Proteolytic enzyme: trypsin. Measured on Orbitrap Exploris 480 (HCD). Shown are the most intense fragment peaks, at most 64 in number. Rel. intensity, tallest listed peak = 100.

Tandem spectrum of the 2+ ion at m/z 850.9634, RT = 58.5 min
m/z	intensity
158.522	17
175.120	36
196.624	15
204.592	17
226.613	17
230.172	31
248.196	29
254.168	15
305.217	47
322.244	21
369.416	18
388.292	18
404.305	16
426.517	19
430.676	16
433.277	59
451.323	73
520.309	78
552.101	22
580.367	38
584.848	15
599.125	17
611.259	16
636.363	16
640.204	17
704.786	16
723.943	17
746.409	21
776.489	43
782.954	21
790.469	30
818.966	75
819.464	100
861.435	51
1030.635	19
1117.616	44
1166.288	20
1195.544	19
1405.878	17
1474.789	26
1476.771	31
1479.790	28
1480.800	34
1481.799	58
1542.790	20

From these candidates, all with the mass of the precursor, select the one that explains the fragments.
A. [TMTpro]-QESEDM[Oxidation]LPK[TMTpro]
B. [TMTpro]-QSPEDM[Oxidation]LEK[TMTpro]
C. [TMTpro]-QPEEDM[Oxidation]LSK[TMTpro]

B, sequence [TMTpro]-QSPEDM[Oxidation]LEK[TMTpro]. Matches (b and y ions) = 2 for A, 6 for B and 2 for C.

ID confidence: secure
Ions assigned: 819.464 is parent-CH4SO²⁺ isotope, 520.309 is b2, 818.966 is parent-CH4SO²⁺, 451.323 is y1, 433.277 is b1, 861.435 is b5, 305.217 is cleaved tag, 1117.616 is y7-CH4SO, 776.489 is y4-CH4SO, 580.367 is y2, 746.409 is b4